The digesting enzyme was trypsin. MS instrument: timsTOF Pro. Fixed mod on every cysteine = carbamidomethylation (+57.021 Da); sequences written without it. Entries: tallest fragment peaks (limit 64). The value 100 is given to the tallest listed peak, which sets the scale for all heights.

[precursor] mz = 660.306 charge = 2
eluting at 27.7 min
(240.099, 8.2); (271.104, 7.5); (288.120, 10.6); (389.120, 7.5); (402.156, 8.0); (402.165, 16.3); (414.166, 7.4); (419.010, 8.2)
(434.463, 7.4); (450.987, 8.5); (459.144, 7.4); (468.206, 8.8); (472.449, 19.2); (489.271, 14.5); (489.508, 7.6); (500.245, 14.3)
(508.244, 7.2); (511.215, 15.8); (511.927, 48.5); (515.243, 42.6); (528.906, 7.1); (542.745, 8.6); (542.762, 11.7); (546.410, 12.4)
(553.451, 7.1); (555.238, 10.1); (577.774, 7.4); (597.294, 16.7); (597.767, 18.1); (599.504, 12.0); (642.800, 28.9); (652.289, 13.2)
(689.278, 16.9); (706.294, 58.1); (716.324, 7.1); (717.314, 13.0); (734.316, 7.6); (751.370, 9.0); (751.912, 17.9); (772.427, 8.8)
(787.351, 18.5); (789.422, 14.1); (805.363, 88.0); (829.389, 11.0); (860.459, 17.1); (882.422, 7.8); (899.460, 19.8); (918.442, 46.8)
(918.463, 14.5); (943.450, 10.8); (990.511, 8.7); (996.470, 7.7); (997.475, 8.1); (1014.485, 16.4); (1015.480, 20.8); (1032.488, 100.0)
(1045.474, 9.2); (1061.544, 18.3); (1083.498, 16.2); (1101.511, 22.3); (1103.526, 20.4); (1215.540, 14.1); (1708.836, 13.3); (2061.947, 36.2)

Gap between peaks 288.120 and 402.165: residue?
The gap equals 114.045 and corresponds to asparagine (N), which has a residue mass of 114.043.

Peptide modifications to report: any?
None to report.

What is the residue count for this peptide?
Its length is 12 residues.

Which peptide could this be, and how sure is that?
DTANLVREDSEA (99%)

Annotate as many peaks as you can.
- y9, 1032.49
- y7, 805.36
- y6, 706.29
- b5, 515.24
- b10, 1101.51
- y9-NH3, 1015.48
- y10, 1103.53
- b8, 899.46
- y7-H2O, 787.35
- y6-NH3, 689.28
- b6-NH3, 597.29
- b9, 1014.49
- b4, 402.17
- b10-H2O, 1083.50
- y8, 918.46
- VRED internal, 500.25
- b3, 288.12
- b10-NH3 2+, 542.75
- b9-NH3, 997.48
- b8-NH3, 882.42
- b9-H2O, 996.47
- y9-NH3 2+, 508.24

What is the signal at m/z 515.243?
The peak at m/z 515.243 belongs to b5, i.e. the first 5 residues (DTANL), charge 1+.

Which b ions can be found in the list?
b3, b4, b5, b8, b9 and b10.